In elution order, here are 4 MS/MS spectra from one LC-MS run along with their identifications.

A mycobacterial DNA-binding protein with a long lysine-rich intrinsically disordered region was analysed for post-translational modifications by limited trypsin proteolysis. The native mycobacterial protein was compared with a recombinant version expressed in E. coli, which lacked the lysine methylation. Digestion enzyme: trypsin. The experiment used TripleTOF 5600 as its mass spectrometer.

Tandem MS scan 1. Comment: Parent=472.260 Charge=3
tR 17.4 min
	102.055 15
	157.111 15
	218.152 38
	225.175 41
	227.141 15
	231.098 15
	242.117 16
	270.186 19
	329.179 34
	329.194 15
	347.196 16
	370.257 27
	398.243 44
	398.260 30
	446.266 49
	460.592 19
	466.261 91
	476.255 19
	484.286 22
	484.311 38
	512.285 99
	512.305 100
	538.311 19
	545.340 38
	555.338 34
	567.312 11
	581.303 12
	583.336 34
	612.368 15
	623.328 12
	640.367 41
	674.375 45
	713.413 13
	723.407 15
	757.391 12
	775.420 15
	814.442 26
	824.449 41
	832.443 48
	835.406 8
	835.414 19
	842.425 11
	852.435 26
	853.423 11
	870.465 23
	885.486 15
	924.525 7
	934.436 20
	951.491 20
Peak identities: 218.15 is y2 +AK, 347.20 is y3 +E, 446.27 is y4 +V, 545.34 is y5 +V, 674.38 is y6 +E, 775.42 is y7 +T, 832.44 is y8 +G, 398.26 is b3 +RIQ, 512.31 is b4 +N, 583.34 is b5 +A, 640.37 is b6 +G, 870.47 is b8 +TE, 329.18 is y3-H2O, 814.44 is y8-H2O, 885.49 is y9-H2O, 623.33 is b6-NH3, 723.41 is b7-H2O, 852.44 is b8-H2O, 853.42 is b8-NH3, 951.49 is b9-H2O, 476.26 is b9-H2O++, 370.26 is a3, 555.34 is a5, 466.26 is precursor-H2O+++, 231.10 is int TE, 102.06 is immonium E
Possible identities:
  RIQNAGTEVVEAK	0.99

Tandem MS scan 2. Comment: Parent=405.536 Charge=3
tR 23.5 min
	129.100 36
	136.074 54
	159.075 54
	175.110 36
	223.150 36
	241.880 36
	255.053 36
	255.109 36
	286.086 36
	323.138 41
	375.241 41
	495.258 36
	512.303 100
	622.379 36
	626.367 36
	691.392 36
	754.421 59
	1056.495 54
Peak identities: 375.24 is y3 +LSR, 512.30 is y4 +H, 754.42 is y6 +EL, 159.08 is b2 +GT, 495.26 is y4-NH3
Possible identities:
  GTGNMELHLSR	0.90

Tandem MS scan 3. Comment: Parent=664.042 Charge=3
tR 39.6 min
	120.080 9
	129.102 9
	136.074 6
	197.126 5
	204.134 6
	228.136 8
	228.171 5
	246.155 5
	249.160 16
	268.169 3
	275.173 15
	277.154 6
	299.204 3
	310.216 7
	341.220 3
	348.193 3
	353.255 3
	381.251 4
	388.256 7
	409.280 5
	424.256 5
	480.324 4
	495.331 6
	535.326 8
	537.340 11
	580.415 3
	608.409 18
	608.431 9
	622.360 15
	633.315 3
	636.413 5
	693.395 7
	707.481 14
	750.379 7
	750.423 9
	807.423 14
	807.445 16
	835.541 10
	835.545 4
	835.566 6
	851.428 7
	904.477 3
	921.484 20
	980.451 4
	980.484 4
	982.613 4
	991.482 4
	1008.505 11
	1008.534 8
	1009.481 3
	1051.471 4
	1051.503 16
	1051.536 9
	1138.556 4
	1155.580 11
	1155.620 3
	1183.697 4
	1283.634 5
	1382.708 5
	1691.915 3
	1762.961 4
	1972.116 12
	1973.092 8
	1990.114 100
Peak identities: 204.13 is y2 +GK, 275.17 is y3 +A, 388.26 is y4 +I, 535.33 is y5 +F, 268.17 is y5++, 622.36 is y6 +S, 693.40 is y7 +A, 750.42 is y8 +G, 807.45 is y9 +G, 921.48 is y10 +N, 1008.51 is y11 +S, 1155.58 is y12 +F, 1283.63 is y13 +Q, 1382.71 is y14 +V, 1691.92 is y17 +PVI, 1762.96 is y18 +A, 228.17 is b2 +VK, 299.20 is b3 +A, 495.33 is b5 +PV, 608.41 is b6 +I, 707.48 is b7 +V, 835.54 is b8 +Q, 982.61 is b9 +F, 1183.70 is b11 +SN, 129.10 is y1-H2O, 991.48 is y11-NH3, 1138.56 is y12-NH3, 633.32 is y13-H2O++, 1990.11 is precursor, 228.14 is int VQ, 310.22 is int PVI, 341.22 is int IVQ, 348.19 is int SFI, 381.25 is int APVI, 409.28 is int PVIV, 537.34 is int PVIVQ, 120.08 is immonium F
Possible identities:
  VKAPVIVQFSNGGASFIAGK	0.99

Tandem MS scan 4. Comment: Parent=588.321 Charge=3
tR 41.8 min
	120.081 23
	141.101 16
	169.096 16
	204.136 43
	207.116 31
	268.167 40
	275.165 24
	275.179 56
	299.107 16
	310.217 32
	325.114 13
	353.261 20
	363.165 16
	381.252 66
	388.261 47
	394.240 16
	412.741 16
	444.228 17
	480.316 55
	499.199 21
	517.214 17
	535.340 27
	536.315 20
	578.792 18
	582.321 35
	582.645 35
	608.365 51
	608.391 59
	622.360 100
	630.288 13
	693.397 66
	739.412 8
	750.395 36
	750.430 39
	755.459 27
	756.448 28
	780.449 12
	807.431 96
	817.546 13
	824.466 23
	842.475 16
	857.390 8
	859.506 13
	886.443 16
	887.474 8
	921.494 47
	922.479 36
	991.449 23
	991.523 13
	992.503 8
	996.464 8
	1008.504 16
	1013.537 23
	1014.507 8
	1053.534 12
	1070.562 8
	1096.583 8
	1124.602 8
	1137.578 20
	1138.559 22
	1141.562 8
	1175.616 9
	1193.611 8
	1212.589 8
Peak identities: 204.14 is y2 +GK, 388.26 is y4 +IA, 622.36 is y6 +SF, 693.40 is y7 +A, 807.43 is y9 +GG, 921.49 is y10 +N, 1008.50 is y11 +S, 169.10 is b2 +AP, 268.17 is b3 +V, 381.25 is b4 +I, 480.32 is b5 +V, 608.37 is b6 +Q, 755.46 is b7 +F, 842.48 is b8 +S, 1013.54 is b10 +NG, 1070.56 is b11 +G, 1137.58 is y12-H2O, 1138.56 is y12-NH3, 824.47 is b8-H2O, 1053.53 is b11-NH3, 141.10 is a2, 582.32 is precursor-H2O+++, 582.65 is precursor-NH3+++, 363.17 is int QFS, 120.08 is immonium F
Possible identities:
  APVIVQFSNGGASFIAGK	0.99